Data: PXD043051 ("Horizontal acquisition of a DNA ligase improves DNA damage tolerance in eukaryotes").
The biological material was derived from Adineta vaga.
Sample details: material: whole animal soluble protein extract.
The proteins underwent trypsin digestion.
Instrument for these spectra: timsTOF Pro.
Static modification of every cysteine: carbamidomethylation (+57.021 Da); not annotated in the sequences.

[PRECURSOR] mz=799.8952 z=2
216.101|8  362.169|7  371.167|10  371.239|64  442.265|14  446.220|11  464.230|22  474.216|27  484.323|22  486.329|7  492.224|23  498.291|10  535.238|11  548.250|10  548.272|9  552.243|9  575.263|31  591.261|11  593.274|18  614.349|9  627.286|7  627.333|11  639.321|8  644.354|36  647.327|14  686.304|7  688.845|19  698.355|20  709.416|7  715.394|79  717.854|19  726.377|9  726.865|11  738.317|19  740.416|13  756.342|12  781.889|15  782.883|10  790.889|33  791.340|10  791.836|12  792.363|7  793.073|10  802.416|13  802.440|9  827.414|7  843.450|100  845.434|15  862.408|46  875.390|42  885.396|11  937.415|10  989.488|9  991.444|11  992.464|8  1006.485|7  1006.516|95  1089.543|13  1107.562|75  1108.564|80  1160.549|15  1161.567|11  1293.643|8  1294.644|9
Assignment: FGTWTYQACIPVR [favoured] / FGTWTYQACLPVR [outside chance]
Precursor neutral mass: 1597.776 Da
Peaks accounted for for the first candidate:
216.101|8(n/a)  362.169|7(n/a)  371.167|10(n/a)  371.239|64(y3)  442.265|14(n/a)  446.220|11(n/a)  464.230|22(a4)  474.216|27(b4-H2O)  484.323|22(y4)  486.329|7(n/a)  492.224|23(b4)  498.291|10(n/a)  535.238|11(n/a)  548.250|10(n/a)  548.272|9(n/a)  552.243|9(int TWTY)  575.263|31(b5-H2O)  591.261|11(n/a)  593.274|18(b5)  614.349|9(n/a)  627.286|7(n/a)  627.333|11(y5-NH3)  639.321|8(n/a)  644.354|36(y5)  647.327|14(y10++)  686.304|7(n/a)  688.845|19(y11-H2O++)  698.355|20(n/a)  709.416|7(n/a)  715.394|79(y6)  717.854|19(y12-NH3++)  726.377|9(n/a)  726.865|11(n/a)  738.317|19(b6-H2O)  740.416|13(n/a)  756.342|12(b6)  781.889|15(n/a)  782.883|10(n/a)  790.889|33(parent-H2O++)  791.340|10(n/a)  791.836|12(n/a)  792.363|7(n/a)  793.073|10(n/a)  802.416|13(n/a)  802.440|9(n/a)  827.414|7(n/a)  843.450|100(y7)  845.434|15(n/a)  862.408|46(n/a)  875.390|42(n/a)  885.396|11(n/a)  937.415|10(b8-H2O)  989.488|9(y8-NH3)  991.444|11(n/a)  992.464|8(n/a)  1006.485|7(n/a)  1006.516|95(y8)  1089.543|13(y9-H2O)  1107.562|75(y9)  1108.564|80(y9 M+1)  1160.549|15(n/a)  1161.567|11(n/a)  1293.643|8(y10)  1294.644|9(y10 M+1)